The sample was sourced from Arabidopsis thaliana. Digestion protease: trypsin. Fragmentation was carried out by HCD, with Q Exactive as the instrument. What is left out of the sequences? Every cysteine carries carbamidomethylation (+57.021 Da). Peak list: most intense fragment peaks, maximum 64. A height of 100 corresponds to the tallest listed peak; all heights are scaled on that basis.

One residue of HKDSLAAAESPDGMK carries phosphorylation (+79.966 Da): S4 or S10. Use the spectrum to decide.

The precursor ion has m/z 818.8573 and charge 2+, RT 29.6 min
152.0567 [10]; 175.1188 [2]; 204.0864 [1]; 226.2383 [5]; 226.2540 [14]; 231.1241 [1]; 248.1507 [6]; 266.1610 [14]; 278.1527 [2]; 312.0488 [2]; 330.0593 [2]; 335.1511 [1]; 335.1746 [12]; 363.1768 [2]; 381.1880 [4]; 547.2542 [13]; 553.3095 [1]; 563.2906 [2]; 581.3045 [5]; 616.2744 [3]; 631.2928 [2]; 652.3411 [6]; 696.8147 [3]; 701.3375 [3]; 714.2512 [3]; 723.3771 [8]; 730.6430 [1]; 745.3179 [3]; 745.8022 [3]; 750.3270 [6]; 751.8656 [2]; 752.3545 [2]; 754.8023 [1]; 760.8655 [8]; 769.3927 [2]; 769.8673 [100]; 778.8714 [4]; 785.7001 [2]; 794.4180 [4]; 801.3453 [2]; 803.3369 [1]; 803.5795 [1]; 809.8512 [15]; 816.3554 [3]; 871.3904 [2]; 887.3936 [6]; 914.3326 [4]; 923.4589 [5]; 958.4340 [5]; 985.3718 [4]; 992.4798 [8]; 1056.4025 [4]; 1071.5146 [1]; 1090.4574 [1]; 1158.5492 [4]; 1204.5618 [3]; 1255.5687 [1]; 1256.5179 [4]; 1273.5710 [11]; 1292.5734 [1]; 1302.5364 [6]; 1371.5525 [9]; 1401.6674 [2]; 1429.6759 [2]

The modified site is S10, giving HKDSLAAAES[Phospho]PDGMK. Supporting ion data: b6 at 652.3411, b7 at 723.3771 and b9 at 923.4589. Fit: S10, not S4.

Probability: 0.99
Peak labels:
| m/z | ion |
|---|---|
| 278.1527 | y2 |
| 335.1746 | y3 |
| 547.2542 | y5 |
| 714.2512 | y6 |
| 914.3326 | y8 |
| 985.3718 | y9 |
| 1056.4025 | y10 |
| 1256.5179 | y12 |
| 1371.5525 | y13 |
| 750.3270 | y14++ |
| 266.1610 | b2 |
| 381.1880 | b3 |
| 581.3045 | b5 |
| 652.3411 | b6 |
| 723.3771 | b7 |
| 794.4180 | b8 |
| 923.4589 | b9 |
| 1090.4574 | b10 |
| 1302.5364 | b12 |
| 745.8022 | b14++ |
| 616.2744 | y6-H3PO4 |
| 745.3179 | y7-H3PO4 |
| 816.3554 | y8-H3PO4 |
| 887.3936 | y9-H3PO4 |
| 958.4340 | y10-H3PO4 |
| 1071.5146 | y11-H3PO4 |
| 1158.5492 | y12-H3PO4 |
| 1273.5710 | y13-H3PO4 |
| 1401.6674 | y14-H3PO4 |
| 701.3375 | y14-H3PO4++ |
| 248.1507 | b2-H2O |
| 363.1768 | b3-H2O |
| 563.2906 | b5-H2O |
| 992.4798 | b10-H3PO4 |
| 1204.5618 | b12-H3PO4 |
| 631.2928 | b13-H3PO4++ |
| 696.8147 | b14-H3PO4++ |
| 553.3095 | a5 |
| 769.8673 | prec-H3PO4++ |
| 809.8512 | prec-H2O++ |